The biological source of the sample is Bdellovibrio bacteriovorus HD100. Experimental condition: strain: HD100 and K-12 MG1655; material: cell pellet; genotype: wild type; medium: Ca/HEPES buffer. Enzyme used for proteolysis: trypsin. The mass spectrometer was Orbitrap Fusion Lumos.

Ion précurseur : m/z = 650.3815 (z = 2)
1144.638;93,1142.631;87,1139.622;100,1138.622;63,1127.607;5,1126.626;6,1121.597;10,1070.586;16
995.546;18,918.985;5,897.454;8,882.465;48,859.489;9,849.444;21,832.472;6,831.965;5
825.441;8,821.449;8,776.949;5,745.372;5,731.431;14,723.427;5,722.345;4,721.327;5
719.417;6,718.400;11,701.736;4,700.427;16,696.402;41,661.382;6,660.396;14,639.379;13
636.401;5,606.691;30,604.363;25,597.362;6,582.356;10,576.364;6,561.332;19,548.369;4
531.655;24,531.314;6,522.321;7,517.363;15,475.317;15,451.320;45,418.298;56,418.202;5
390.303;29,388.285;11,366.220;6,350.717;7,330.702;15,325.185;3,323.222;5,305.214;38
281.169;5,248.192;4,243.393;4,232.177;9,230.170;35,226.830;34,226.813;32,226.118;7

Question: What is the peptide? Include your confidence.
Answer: (+304.21)-LGEGGMK(+304.21) (prob. 0.99)

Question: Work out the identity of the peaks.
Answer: [(418.298, "b1"), (882.465, "y6"), (451.320, "y1"), (696.402, "y4"), (305.214, "whole tag"), (390.303, "a1"), (604.363, "b3"), (849.444, "b6"), (475.317, "b2"), (639.379, "y3"), (718.400, "b5"), (582.356, "y2"), (821.449, "a6"), (825.441, "y5"), (576.364, "a3"), (661.382, "b4")]

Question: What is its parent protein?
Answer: Lactoylglutathione lyase (gloA, Q6MJD2), residues 142 to 148.

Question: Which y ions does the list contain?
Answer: y1, y2, y3, y4, y5 and y6.

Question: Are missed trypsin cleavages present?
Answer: No site was missed.